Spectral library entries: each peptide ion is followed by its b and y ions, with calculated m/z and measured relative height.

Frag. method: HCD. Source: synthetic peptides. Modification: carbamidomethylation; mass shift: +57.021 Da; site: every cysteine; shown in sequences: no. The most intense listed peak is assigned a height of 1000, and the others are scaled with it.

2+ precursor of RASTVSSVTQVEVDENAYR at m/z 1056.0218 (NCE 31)
• {175.119, 428} y1
• {523.262, 286} y4
• {652.305, 1000} y5
• {866.400, 143} y7
• {1245.643, 286} b12
• {1459.739, 714} b14

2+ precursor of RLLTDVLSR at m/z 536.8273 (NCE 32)
• {175.119, 549} y1
• {262.151, 39} y2
• {270.192, 20} b2
• {375.235, 39} y3
• {449.771, 20} b8 2+
• {474.303, 1000} y4
• {484.324, 39} b4
• {589.330, 78} y5
• {599.351, 980} b5
• {690.378, 98} y6
• {698.420, 255} b6
• {803.462, 157} y7
• {811.504, 235} b7
• {898.536, 177} b8
• {916.546, 274} y8

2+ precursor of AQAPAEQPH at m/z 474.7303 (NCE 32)
• {156.077, 200} y1
• {200.103, 1000} b2
• {253.130, 840} y2
• {271.140, 270} b3
• {339.664, 500} y6 2+
• {381.188, 70} y3
• {510.231, 90} y4
• {581.268, 140} y5
• {678.321, 560} y6
• {749.358, 240} y7

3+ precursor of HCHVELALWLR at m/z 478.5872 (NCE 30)
• {175.119, 340} y1
• {218.082, 90} b3 2+
• {267.616, 230} b4 2+
• {288.203, 220} y2
• {294.187, 70} y4 2+
• {298.097, 160} b2
• {332.137, 1000} b5 2+
• {388.679, 600} b6 2+
• {424.198, 240} b7 2+
• {435.156, 520} b3
• {474.282, 730} y3
• {534.224, 170} b4
• {587.366, 710} y4
• {648.848, 20} y10 2+
• {658.404, 880} y5
• {663.267, 390} b5
• {771.488, 540} y6
• {776.351, 70} b6
• {847.388, 120} b7
• {900.530, 270} y7
• {960.472, 40} b8

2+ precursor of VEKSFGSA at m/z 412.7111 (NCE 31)
• {177.087, 550} y2
• {229.118, 300} b2
• {234.108, 120} y3
• {381.177, 100} y4
• {444.245, 50} b4
• {468.209, 160} y5
• {596.304, 1000} y6
• {648.335, 100} b6
• {725.346, 820} y7

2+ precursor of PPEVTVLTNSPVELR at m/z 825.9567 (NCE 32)
• {175.119, 270} y1
• {195.113, 150} b2
• {288.203, 440} y2
• {324.155, 550} b3
• {417.246, 50} y3
• {423.224, 660} b4
• {516.314, 10} y4
• {524.271, 280} b5
• {613.367, 230} y5
• {623.340, 240} b6
• {700.399, 230} y6
• {736.424, 180} b7
• {777.430, 250} y14 2+
• {814.442, 390} y7
• {837.472, 50} b8
• {915.489, 870} y8
• {951.515, 30} b9
• {1028.573, 1000} y9
• {1038.547, 40} b10
• {1127.642, 450} y10
• {1228.690, 650} y11
• {1234.668, 20} b12
• {1327.758, 230} y12
• {1363.710, 40} b13
• {1456.801, 150} y13
• {1553.853, 140} y14

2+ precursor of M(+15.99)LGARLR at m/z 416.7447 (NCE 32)
• {175.119, 1000} y1
• {261.127, 109} b2
• {286.685, 217} y5 2+
• {288.203, 261} y2
• {318.148, 43} b3
• {343.227, 413} y6 2+
• {515.341, 43} y4
• {545.286, 109} b5
• {572.363, 630} y5
• {658.370, 43} b6
• {685.447, 87} y6

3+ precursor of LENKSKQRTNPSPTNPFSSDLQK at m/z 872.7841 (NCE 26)
• {147.113, 300} y1
• {243.140, 200} b4 2+
• {275.171, 300} y2
• {357.177, 100} b3
• {388.255, 400} y3
• {572.304, 100} b5
• {600.328, 300} b10 2+
• {617.309, 300} y11 2+
• {677.346, 200} y6
• {692.371, 1000} b12 2+
• {709.352, 200} y13 2+
• {824.415, 200} y7
• {848.442, 1000} b15 2+
• {894.947, 200} y16 2+
• {921.468, 500} y8
• {958.977, 200} y17 2+
• {970.503, 200} b17 2+
• {1023.024, 200} y18 2+
• {1035.510, 100} y9
• {1066.540, 800} y19 2+
• {1115.048, 700} b20 2+
• {1171.590, 400} b21 2+
• {1187.609, 200} y21 2+
• {1199.649, 100} b10
• {1233.611, 600} y11
• {1235.620, 400} b22 2+

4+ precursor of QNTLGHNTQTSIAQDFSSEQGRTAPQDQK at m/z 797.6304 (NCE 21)
• {243.109, 62} b2
• {275.171, 167} y2
• {433.709, 42} b8 2+
• {497.739, 83} b9 2+
• {548.263, 104} b10 2+
• {565.264, 125} y15 3+
• {591.779, 167} b11 2+
• {607.950, 83} y16 3+
• {615.310, 62} y5
• {629.313, 21} y11 2+
• {631.629, 104} y17 3+
• {648.321, 125} b12 2+
• {669.324, 21} y18 3+
• {672.829, 83} y12 2+
• {683.839, 167} b13 2+
• {698.335, 42} y19 3+
• {716.345, 208} y13 2+
• {732.017, 21} y20 3+
• {747.868, 83} b14 2+
• {765.364, 42} b7
• {789.879, 417} y14 2+
• {805.382, 83} b15 2+
• {847.392, 542} y15 2+
• {911.094, 42} y25 3+
• {911.422, 708} y16 2+
• {946.940, 1000} y17 2+
• {982.471, 83} y27 3+
• {994.470, 42} b9
• {1003.482, 208} y18 2+
• {1020.485, 21} y28 3+
• {1030.469, 21} b19 2+
• {1046.998, 208} y19 2+
• {1095.518, 21} b10
• {1097.522, 208} y20 2+
• {1295.634, 42} b12
• {1366.671, 21} b13

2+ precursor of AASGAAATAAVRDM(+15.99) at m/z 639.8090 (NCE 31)
• {143.081, 180} b2
• {166.053, 20} y1
• {230.114, 90} b3
• {281.080, 40} y2
• {287.135, 300} b4
• {358.172, 470} b5
• {429.209, 310} b6
• {437.181, 220} y3
• {500.246, 120} b7
• {536.250, 220} y4
• {601.294, 80} b8
• {607.287, 430} y5
• {672.331, 40} b9
• {678.324, 540} y6
• {743.368, 30} b10
• {779.372, 1000} y7
• {850.409, 920} y8
• {921.446, 730} y9
• {992.483, 160} y10
• {998.538, 40} b12
• {1049.504, 130} y11
• {1136.536, 110} y12

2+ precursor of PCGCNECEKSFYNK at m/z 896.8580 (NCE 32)
• {147.113, 270} y1
• {258.091, 1000} b2
• {261.156, 950} y2
• {315.112, 390} b3
• {424.219, 520} y3
• {475.143, 220} b4
• {571.287, 280} y4
• {589.186, 210} b5
• {611.718, 160} b10 2+
• {658.320, 670} y5
• {685.252, 150} b11 2+
• {718.228, 310} b6
• {786.414, 330} y6
• {848.332, 670} y13 2+
• {915.457, 170} y7
• {1007.302, 300} b8
• {1075.488, 390} y8
• {1135.396, 320} b9
• {1204.530, 190} y9
• {1318.573, 270} y10
• {1369.497, 110} b11
• {1532.560, 130} b12
• {1535.625, 500} y12

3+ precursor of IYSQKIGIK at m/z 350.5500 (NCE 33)
• {147.113, 1000} y1
• {159.113, 20} y3 2+
• {260.197, 190} y2
• {277.155, 80} b2
• {317.218, 870} y3
• {343.732, 30} y6 2+
• {387.248, 260} y7 2+
• {430.302, 860} y4
• {468.779, 80} y8 2+
• {558.397, 680} y5
• {620.340, 60} b5
• {686.456, 170} y6
• {773.488, 580} y7
• {790.446, 20} b7

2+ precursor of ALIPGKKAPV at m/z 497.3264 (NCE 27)
• {185.128, 530} b2
• {215.139, 120} y2
• {286.176, 20} y3
• {298.213, 190} b3
• {348.724, 890} y7 2+
• {405.266, 340} y8 2+
• {414.271, 30} y4
• {461.808, 20} y9 2+
• {599.388, 40} y6
• {696.440, 1000} y7
• {708.477, 10} b7
• {779.514, 50} b8
• {809.524, 50} y8